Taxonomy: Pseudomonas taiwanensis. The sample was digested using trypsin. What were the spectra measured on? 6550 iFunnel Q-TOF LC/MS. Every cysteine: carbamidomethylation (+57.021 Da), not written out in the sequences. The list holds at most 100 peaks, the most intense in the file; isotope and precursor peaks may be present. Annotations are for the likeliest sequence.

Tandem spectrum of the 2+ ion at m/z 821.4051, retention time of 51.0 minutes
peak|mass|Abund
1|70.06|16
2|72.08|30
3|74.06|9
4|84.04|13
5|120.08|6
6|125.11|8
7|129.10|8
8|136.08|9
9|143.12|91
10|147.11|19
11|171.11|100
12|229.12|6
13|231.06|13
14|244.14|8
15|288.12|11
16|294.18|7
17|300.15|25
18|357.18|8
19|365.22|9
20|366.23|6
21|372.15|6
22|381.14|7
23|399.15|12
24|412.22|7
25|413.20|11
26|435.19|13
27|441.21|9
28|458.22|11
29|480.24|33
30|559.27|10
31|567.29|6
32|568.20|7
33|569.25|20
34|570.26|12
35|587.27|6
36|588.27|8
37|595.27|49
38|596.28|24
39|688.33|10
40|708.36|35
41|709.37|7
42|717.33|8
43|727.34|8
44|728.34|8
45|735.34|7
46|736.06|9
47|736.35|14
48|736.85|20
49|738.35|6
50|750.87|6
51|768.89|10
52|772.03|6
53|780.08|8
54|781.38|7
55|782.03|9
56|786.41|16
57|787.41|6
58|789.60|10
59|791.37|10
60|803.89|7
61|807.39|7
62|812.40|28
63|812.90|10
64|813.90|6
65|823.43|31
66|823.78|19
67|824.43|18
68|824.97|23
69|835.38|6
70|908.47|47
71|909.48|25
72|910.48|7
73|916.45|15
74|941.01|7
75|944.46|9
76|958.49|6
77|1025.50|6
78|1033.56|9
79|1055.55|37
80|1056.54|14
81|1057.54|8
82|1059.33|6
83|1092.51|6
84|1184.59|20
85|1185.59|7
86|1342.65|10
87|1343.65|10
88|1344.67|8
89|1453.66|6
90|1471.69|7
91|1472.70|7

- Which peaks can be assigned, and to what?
  72.08: V immonium; 74.06: T immonium; 84.04: E-H2O immonium; 120.08: F immonium; 129.10: y1-H2O; 143.12: a2; 147.11: y1; 171.11: b2; 229.12: VE internal; 231.06: N(deam)D internal; 288.12: EGT internal; 294.18: y2; 300.15: b3; 357.18: b4; 365.22: y3; 435.19: GTEF internal; 458.22: b5; 480.24: y4; 559.27: a6; 569.25: b6-H2O; 570.26: b6-H2O isotope; 587.27: b6; 595.27: y5; 596.28: y5 isotope; 708.36: y6; 709.37: y6 isotope; 727.34: y13-H2O++; 736.35: y13++; 736.85: y13++ isotope; 812.40: prec-H2O++; 812.90: prec-H2O++ isotope; 908.47: y8; 909.48: y8 isotope; 910.48: y8 2nd isotope; 916.45: b9-H2O; 1055.55: y9; 1056.54: y9 isotope; 1057.54: y9 2nd isotope; 1184.59: y10; 1185.59: y10 isotope; 1342.65: y12; 1343.65: y12 isotope; 1453.66: y13-H2O; 1471.69: y13; 1472.70: y13 isotope

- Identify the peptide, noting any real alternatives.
  AVEGTEFSILN(deam)DAFK (99%)

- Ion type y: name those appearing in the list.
  y1, y2, y3, y4, y5, y6, y8, y9, y10, y12 and y13.

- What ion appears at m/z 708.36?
  m/z 708.36 is due to y6, that is, the last 6 residues (LNDAFK), charge 1+.

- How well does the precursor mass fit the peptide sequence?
  The m/z calculates to 821.4040, so the error is +1.4 ppm.

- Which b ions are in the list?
  b2, b3, b4, b5 and b6.